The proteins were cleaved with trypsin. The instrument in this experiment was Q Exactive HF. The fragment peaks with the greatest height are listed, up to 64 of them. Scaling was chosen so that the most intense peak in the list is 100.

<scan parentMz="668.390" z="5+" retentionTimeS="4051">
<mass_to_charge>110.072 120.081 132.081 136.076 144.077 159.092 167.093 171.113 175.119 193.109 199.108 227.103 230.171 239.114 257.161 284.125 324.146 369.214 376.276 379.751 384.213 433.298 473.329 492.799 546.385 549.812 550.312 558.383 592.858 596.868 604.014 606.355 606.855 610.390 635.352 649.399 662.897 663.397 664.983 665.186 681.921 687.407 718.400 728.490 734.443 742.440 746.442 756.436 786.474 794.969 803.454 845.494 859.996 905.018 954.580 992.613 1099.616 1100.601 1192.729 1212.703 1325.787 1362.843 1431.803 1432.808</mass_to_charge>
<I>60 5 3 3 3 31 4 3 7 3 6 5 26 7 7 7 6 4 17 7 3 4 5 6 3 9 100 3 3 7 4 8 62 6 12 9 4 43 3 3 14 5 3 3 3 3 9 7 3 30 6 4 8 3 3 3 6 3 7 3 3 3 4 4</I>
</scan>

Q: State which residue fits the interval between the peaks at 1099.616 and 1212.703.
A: Observed 113.087, residue mass 113.084, matched to leucine or isoleucine (L/I).

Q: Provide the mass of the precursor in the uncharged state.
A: Result 3336.914 Da; calc: (m/z − 1.00728) × 5.

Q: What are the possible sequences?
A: [+229.1629]-GK[+229.1629]NPEDLIWHTPEGISIK[+229.1629]PLYSR
Confidence: 0.90
Close rivals: nothing close

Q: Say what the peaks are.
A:
| m/z | ion |
|---|---|
| 175.119 | y1 |
| 635.352 | y5 |
| 992.613 | y6 |
| 1192.729 | y8 |
| 596.868 | y8++ |
| 1362.843 | y10 |
| 681.921 | y10++ |
| 746.442 | y11++ |
| 794.969 | y12++ |
| 845.494 | y13++ |
| 379.751 | b3++ |
| 492.799 | b5++ |
| 1099.616 | b6 |
| 550.312 | b6++ |
| 1212.703 | b7 |
| 606.855 | b7++ |
| 1325.787 | b8 |
| 663.397 | b8++ |
| 756.436 | b9++ |
| 905.018 | y14-H2O++ |
| 664.983 | precursor-NH3^5 |
| 171.113 | int. GI |
| 199.108 | int. TP |
| 227.103 | int. PE |
| 239.114 | int. HT |
| 284.125 | int. PEG |
| 324.146 | int. WH |
| 558.383 | int. SIK[+229.1629] |
| 110.072 | H immonium |
| 136.076 | Y immonium |
| 159.092 | W immonium |
| 230.171 | cleaved tag |
| 665.186 | precursor-NH3^5 M+1 |